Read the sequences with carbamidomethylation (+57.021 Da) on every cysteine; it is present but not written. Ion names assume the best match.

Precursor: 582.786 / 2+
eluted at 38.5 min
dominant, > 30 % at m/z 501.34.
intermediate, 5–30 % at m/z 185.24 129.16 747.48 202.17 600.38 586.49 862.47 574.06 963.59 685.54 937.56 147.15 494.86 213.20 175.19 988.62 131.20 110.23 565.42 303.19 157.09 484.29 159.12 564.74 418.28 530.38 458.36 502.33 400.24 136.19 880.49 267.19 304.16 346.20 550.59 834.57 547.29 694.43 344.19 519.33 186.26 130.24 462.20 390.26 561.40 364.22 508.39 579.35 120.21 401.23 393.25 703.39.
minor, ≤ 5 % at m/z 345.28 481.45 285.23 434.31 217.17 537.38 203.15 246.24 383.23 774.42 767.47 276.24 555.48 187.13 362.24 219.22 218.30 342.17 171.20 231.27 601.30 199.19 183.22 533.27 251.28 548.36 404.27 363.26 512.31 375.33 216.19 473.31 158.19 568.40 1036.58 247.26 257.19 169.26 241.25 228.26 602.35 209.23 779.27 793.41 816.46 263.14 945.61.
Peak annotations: y1 +R (175.19), y4 +ATG (404.27), y5 +P (501.34), y6 +V (600.38), y7 +F (747.48), y8 +D (862.47), y9 +T (963.59), b2 +SN (202.17), b3 +T (303.19), b4 +D (418.28), b5 +F (565.42), y1-H2O (157.09), y5-NH3 (484.29), y9-H2O (945.61), b2-NH3 (185.24), b3-H2O (285.23), b4-H2O (400.24), b5-H2O (547.29), a4 (390.26), parent-H2O²⁺ (574.06), immonium F (120.21), y5 iso1 (502.33), y6 iso1 (601.30)
Rank 1: SNTDFVPATGR
Confidence: very high, 99%
Chemical formula: C49H77N15O18 | Share of listed intensity explained: 43% | Backbone bonds with an ion: 7 of 10 | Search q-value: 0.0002 | Order taken from the database: S1-N2, A8-G10

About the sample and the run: Organism: Salmonella phage SPN3US. The sample: material: cells; medium: M9CA medium with glucose. Digestion enzyme: trypsin. Spectra were acquired on Orbitrap Fusion Lumos. Fragment tolerance: 0.5 m/z.